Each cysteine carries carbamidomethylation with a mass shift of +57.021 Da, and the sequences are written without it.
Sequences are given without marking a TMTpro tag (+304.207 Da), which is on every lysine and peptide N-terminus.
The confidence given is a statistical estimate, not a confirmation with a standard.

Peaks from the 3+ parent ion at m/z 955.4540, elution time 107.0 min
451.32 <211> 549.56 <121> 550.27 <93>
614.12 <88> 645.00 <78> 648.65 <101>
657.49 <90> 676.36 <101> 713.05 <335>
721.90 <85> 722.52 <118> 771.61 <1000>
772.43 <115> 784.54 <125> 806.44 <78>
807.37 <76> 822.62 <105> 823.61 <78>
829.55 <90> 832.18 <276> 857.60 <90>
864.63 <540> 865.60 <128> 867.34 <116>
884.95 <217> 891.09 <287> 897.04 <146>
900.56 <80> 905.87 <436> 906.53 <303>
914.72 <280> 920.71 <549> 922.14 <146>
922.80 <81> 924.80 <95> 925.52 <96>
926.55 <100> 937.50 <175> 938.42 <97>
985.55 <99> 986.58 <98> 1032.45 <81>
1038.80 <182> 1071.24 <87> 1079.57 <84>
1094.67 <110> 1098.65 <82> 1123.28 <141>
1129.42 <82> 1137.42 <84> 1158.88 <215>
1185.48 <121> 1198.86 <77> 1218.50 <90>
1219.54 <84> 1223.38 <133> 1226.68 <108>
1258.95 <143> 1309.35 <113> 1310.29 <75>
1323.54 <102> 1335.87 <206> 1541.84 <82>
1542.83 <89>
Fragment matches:
ion	m/z
y_9+	806.44
y_12+ +DSE	1137.42
y_13+ +W	1323.54
b_5+	822.62
b_6+ +Y	985.55
b_7+ +L	1098.65
b_8+ +Q	1226.68
b_11+ +SEV	1541.84
b_11++	771.61
b_12++ +W	864.63
b_13++ +D	922.14
b_16++ +SEE	1094.67
b_17++ +G	1123.28
b_18++ +A	1158.88
b_19++ +E	1223.38
b_20++ +A	1258.95
b_21++ +T	1309.35
b_22-H2O++	1335.87
a_8+	1198.86
b_11+ 13C	1542.83
Best hit: ALFADYLQSEVWDSEEGAEATAAS
Chance of being right: 0.90
Mods: only the fixed ones | Calculated monoisotopic mass: 2863.3361 Da | Precursor error: +1.4 ppm | Intensity explained: 36% | Protein's organism: Homo sapiens

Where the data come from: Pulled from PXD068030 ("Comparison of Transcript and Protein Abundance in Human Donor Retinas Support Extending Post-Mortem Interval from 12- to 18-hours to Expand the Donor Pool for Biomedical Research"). Species of origin: Homo sapiens. Experimental condition: material: retina (macular punch inferior to fovea); mixed in multiplex: post-mortem interval 12 h and 18 h, 7 donors; fraction: high pH fraction 23% acetonitrile. The peptides result from digestion with trypsin. The mass spectrometer used was Orbitrap Eclipse, with CID as the fragmentation method. Expect fragment mass errors of up to 0.5 m/z.